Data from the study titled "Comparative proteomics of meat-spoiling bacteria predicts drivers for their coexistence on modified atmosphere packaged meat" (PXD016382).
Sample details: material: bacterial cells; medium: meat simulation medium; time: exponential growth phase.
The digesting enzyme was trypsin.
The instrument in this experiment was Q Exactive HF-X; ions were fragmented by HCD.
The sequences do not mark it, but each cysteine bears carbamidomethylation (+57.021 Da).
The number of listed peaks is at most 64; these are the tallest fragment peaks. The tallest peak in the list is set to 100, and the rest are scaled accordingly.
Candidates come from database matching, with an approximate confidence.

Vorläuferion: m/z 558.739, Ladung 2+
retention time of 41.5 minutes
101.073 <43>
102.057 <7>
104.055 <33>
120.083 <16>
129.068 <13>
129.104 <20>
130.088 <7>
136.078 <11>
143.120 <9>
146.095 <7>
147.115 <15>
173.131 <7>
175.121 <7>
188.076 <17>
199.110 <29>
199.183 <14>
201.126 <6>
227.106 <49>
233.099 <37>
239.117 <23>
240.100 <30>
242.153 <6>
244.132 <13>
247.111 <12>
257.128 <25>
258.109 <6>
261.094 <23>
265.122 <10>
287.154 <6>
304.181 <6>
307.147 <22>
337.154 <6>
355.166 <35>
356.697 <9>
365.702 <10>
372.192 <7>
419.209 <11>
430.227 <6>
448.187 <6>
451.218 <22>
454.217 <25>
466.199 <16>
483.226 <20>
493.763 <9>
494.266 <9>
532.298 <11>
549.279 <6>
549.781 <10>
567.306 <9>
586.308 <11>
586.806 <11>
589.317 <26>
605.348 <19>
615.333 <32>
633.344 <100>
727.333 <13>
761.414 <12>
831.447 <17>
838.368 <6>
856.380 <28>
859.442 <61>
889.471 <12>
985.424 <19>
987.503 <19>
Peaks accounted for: y1 +K = 147.115, y2 +C = 307.147, y3 +F = 454.217, y4 +I = 567.306, y5 +C = 727.333, y6 +E = 856.380, y7 +E = 985.424, b2 +ME = 261.094, y1-H2O = 129.104, y1-NH3 = 130.088, y6-H2O = 838.368, a2 = 233.099, E immonium = 102.057, M immonium = 104.055, F immonium = 120.083
Rank 1: MEECIFCK [very high, 99%]
PTMs: only the fixed ones; Molecular formula: C46H73N11O15S3; Calculated mass: 1115.4450 Da; Share of listed intensity explained: 25%; Source protein: HIT family protein (RAK27_15615, A0AAW9KD90); Protein positions: 1-8; Organism: Carnobacterium maltaromaticum; Neutral mass: 1115.463 Da